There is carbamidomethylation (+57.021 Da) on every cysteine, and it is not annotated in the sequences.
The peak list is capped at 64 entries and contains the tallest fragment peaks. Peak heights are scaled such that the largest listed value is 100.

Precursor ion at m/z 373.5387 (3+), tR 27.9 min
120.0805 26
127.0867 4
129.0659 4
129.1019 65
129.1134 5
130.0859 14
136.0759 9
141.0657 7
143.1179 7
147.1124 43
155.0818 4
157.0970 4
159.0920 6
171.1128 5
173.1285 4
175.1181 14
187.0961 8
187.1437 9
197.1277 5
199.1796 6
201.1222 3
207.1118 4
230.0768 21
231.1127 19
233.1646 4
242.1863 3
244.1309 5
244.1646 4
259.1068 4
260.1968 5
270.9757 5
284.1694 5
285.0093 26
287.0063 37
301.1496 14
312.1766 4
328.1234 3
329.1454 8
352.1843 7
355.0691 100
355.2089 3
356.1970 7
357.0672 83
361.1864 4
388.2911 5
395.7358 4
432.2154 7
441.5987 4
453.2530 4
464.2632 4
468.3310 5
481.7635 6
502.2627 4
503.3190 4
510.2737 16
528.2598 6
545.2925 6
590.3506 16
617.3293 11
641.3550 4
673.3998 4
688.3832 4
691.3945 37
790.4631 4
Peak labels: 129.1019 -> a(2), 130.0859 -> y(1)-NH3, 147.1124 -> y(1), 157.0970 -> b(2), 230.0768 -> internal GGD, 242.1863 -> y(2)-H2O, 260.1968 -> y(2), 301.1496 -> a(4), 329.1454 -> b(4), 388.2911 -> y(3), 395.7358 -> y(7)^2+, 453.2530 -> y(8)^2+, 481.7635 -> y(9)^2+, 503.3190 -> y(4), 510.2737 -> y(10)^2+, 590.3506 -> y(5), 691.3945 -> y(6), 790.4631 -> y(7)
Match: VGGDVTSDKLK
ID confidence: 99%
Calculated monoisotopic mass: 1117.5979 Da
Mass error: -3.2 ppm
Share of listed intensity explained: 35%
Cleavages seen: 10 of 10
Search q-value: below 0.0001
Source protein: leucine--tRNA ligase (Lars2, G3HWS5)
Species: Cricetulus griseus
Residues whose order the peaks leave open: none

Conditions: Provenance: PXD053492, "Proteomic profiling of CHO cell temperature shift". Taxon: Cricetulus griseus. Recorded for this sample: strain: CHO-K1 (monoclonal antibody producing); material: cells; medium: SFM-II; treatment: temperature shift to 31 °C. The digestion used trypsin. These are HCD spectra acquired on Orbitrap Eclipse.